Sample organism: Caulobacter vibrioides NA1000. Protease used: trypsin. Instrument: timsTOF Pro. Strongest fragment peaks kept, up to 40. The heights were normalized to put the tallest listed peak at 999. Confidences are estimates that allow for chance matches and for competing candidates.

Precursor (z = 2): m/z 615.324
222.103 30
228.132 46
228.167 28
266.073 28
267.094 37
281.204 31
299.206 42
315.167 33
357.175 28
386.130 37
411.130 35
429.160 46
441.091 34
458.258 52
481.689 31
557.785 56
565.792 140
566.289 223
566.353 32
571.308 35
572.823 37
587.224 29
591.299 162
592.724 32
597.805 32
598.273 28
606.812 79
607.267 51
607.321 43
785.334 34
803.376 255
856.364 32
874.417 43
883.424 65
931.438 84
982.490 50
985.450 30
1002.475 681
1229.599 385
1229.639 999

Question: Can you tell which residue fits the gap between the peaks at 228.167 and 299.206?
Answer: A gap of 71.039 fits alanine (A), residue mass 71.037.

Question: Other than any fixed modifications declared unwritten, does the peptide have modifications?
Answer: No, none.

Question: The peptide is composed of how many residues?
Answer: Number of residues: 12.

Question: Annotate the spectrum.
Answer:
| m/z | ion |
|---|---|
| 591.299 | y5 |
| 803.376 | y7 |
| 874.417 | y8 |
| 931.438 | y9 |
| 1002.475 | y10 |
| 565.792 | y11^2 |
| 228.167 | b2 |
| 299.206 | b3 |
| 883.424 | b9 |
| 982.490 | b10 |
| 458.258 | y4-H2O |
| 985.450 | y10-NH3 |
| 606.812 | prec-NH3^2 |
| 1229.639 | prec |

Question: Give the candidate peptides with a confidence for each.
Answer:
1. VKAGAPDDEVTK 99%